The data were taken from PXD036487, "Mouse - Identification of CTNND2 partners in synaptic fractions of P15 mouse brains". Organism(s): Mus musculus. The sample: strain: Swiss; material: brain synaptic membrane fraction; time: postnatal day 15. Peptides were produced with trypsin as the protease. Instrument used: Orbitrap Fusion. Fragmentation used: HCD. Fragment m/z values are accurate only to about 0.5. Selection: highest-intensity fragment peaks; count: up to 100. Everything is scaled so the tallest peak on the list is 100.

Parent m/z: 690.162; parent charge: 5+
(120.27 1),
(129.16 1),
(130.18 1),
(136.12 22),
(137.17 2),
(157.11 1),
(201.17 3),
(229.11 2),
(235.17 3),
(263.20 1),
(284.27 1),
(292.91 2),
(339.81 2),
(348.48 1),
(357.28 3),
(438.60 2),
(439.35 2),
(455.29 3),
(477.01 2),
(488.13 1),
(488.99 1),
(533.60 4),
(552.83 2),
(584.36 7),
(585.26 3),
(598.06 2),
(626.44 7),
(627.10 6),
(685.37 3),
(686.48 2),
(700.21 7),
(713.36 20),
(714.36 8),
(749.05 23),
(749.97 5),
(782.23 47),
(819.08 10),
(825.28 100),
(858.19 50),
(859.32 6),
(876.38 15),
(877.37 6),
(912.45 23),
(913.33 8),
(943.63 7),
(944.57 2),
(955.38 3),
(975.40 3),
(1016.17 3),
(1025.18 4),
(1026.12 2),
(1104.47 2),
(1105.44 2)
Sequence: RSPNEEYVEVGRLGPSDYFGEIALLLNRPR - 99%
Modifications: none; Intensity explained: 84%; Protein: cAMP-dependent protein kinase type I-beta regulatory subunit (Prkar1b, P12849); Measured neutral mass: 3445.774 Da; Stretches of unproven order: R1-N4, G11-D17, G20-E21, I22-R30
Assignments: 136.12 -> immonium Y, 357.28 -> b6(2+), 455.29 -> b4, 533.60 -> y9(2+), 584.36 -> b5, 585.26 -> b5 isotope, 626.44 -> y11(2+), 685.37 -> a6, 713.36 -> b6, 714.36 -> b6 isotope, 749.05 -> y20(3+), 782.23 -> y21(3+), 819.08 -> y22-18(3+), 825.28 -> y22(3+), 858.19 -> y23(3+), 876.38 -> b7, 877.37 -> b7 isotope, 912.45 -> y24(3+), 943.63 -> b17(2+), 955.38 -> y25(3+), 975.40 -> b8, 1025.18 -> b18(2+), 1104.47 -> b9, 1105.44 -> b9 isotope